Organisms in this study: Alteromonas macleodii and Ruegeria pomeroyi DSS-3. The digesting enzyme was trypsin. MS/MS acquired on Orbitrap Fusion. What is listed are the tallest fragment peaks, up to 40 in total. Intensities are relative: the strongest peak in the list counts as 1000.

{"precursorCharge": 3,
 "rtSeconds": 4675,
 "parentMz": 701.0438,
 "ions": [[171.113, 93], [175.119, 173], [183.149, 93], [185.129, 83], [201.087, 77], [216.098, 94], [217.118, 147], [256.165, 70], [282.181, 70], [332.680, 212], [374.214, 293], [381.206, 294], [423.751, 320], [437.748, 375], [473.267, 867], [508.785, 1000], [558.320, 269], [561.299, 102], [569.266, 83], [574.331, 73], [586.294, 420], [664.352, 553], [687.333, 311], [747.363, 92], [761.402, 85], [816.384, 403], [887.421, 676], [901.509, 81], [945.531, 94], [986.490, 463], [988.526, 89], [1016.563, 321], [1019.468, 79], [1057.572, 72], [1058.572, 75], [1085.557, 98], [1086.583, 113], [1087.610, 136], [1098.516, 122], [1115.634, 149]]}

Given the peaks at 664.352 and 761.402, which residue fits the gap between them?
Peak-to-peak difference 97.050; matches proline (P), residue mass 97.053.

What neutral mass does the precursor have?
2100.110 Da. Working: subtract the proton mass 1.00728 from the m/z, then multiply by 3.

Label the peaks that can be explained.
y1 +R at 175.12; y3 +QA at 374.21; y5 +PD at 586.29; y7 +ET at 816.38; y8 +A at 887.42; y9 +V at 986.49; y10 +V at 1085.56; b6 at 664.35; b6++ at 332.68; b7 +P at 761.40; b7++ at 381.21; b8++ +I at 437.75; b9 +A at 945.53; b9++ at 473.27; b10 +A at 1016.56; b10++ at 508.79; b11 +V at 1115.63; b11++ at 558.32; y5-NH3 at 569.27; int. AV at 171.11; int. IA at 185.13; int. AE at 201.09; int. IAA at 256.17; int. PIA at 282.18

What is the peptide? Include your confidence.
VRHVGDPIAAVVAETPDQAR [confident]
Another precursor seems to contribute: TGGVNADVIALSQR, 2+, precursor 700.88. Ions: b3 at 216.10; y5 at 574.33; y8 at 901.51; y10 at 1086.58